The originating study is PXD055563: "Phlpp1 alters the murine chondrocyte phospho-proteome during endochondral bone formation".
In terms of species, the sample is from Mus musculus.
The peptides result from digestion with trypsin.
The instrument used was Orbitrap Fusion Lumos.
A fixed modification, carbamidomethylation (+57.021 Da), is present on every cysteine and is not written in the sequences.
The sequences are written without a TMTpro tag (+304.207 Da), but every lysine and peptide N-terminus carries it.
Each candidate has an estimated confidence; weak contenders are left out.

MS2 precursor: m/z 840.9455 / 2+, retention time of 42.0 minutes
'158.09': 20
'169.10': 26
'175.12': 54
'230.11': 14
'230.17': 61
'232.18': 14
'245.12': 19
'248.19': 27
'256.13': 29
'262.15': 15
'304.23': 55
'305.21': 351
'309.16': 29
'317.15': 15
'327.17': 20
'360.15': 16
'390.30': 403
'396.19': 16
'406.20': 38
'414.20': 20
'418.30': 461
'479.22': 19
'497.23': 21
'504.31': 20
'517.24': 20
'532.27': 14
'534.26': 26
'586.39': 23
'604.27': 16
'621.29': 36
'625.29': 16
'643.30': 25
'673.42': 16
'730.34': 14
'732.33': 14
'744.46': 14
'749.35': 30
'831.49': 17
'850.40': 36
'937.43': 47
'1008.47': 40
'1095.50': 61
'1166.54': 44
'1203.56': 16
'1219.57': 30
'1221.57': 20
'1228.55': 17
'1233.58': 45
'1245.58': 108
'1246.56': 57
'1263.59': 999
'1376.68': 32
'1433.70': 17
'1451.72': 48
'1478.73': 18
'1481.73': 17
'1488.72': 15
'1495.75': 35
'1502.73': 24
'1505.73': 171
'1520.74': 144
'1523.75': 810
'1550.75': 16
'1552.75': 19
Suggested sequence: IPASASTQSQGSSR
Confidence: very high, 99%
Chemical formula: C62[13C]7H118N20[15N]2O26 | Monoisotopic mass: 1679.8763 Da | Precursor mass error: +0.1 ppm | Share of listed intensity explained: 63% | Bond coverage: 12 of 13 | From protein: Transmembrane protein 176A (Tmem176a, Q9DCS1) | Observed mass: 1679.876 Da | Order not fixed by the main ion series: G11-S12
Fragment assignments: y1-NH3+ at 158.09, int PA at 169.10, y1+ at 175.12, int TQ at 230.11, y2-NH3+ at 245.12, int PAS at 256.13, y2+ at 262.15, intact tag at 305.21, int STQ at 317.15, int PASA at 327.17, int SQGS at 360.15, a1+ at 390.30, y4+ at 406.20, int PASAS at 414.20, b1+ at 418.30, y5-NH3+ at 517.24, y5+ at 534.26, b3+ at 586.39, y6-NH3+ at 604.27, y6+ at 621.29, b4+ at 673.42, y7-NH3+ at 732.33, b5+ at 744.46, y7+ at 749.35, b6+ at 831.49, y8+ at 850.40, y9+ at 937.43, y10+ at 1008.47, y11+ at 1095.50, y12+ at 1166.54, y13-H2O+ at 1245.58, y13-NH3+ at 1246.56, y13+ at 1263.59